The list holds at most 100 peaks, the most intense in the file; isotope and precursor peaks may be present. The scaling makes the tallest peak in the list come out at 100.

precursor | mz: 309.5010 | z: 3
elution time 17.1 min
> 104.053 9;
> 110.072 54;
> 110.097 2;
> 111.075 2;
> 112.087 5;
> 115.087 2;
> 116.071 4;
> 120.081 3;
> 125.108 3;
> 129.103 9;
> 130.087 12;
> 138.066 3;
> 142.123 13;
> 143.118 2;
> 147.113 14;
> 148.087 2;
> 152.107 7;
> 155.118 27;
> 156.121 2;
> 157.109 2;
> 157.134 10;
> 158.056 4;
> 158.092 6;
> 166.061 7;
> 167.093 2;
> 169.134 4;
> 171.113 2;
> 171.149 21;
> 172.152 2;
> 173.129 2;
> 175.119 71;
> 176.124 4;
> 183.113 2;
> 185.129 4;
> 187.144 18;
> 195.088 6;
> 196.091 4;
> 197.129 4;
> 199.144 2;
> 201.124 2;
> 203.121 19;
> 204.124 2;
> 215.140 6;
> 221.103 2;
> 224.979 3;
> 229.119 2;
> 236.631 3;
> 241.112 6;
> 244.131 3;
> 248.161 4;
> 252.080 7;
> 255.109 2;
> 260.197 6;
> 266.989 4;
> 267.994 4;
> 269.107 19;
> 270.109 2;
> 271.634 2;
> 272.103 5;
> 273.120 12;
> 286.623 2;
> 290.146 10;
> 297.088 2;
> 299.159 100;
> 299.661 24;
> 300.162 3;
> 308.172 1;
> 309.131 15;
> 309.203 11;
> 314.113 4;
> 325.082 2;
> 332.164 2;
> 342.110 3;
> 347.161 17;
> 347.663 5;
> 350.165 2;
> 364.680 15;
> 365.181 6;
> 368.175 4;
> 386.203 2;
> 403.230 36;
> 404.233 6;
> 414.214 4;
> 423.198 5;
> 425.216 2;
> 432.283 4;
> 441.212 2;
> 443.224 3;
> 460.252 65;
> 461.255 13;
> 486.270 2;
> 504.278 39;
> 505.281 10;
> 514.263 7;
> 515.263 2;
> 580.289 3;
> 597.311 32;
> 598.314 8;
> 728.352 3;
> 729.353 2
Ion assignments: 175.119 y1, 290.146 y2, 403.230 y3, 460.252 y4, 597.311 y5, 299.159 y5(2+), 728.352 y6, 364.680 y6(2+), 414.214 y7(2+), 199.144 b2, 157.109 y1-H2O, 158.092 y1-NH3, 273.120 y2-NH3, 386.203 y3-NH3, 443.224 y4-NH3, 580.289 y5-NH3, 171.149 a2, 143.118 int(GL-CO), 167.093 int(HG-CO), 171.113 int(GL), 195.088 int(HG), 201.124 int(LD-CO), 229.119 int(LD), 241.112 int(MH-CO), 269.107 int(MH), 308.172 int(HGL), 368.175 int(VMH), 423.198 int(HGLD), 104.053 imm. M, 110.072 imm. H, 112.087 imm. R-NH3, 111.075 imm. H+i, 172.152 a2+i, 176.124 y1+i, 270.109 int(MH)+i, 299.661 y5(2+)+i, 300.162 y5(2+)+2i, 365.181 y6(2+)+i, 404.233 y3+i, 461.255 y4+i, 598.314 y5+i, 729.353 y6+i
Top hit: VVMHGLDR, near certain, 99%
Mods: none
Chemical formula: C39H67N13O11S
Precursor mass error: +0.9 ppm
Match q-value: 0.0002
Neutral mass: 925.481 Da
Residues the ladder does not order: none

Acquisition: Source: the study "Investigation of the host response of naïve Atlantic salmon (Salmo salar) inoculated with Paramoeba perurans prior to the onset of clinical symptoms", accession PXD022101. The analysed material came from Salmo salar. Sample conditions: material: blood serum. The proteins underwent trypsin digestion. Data were collected with HCD fragmentation on Q Exactive.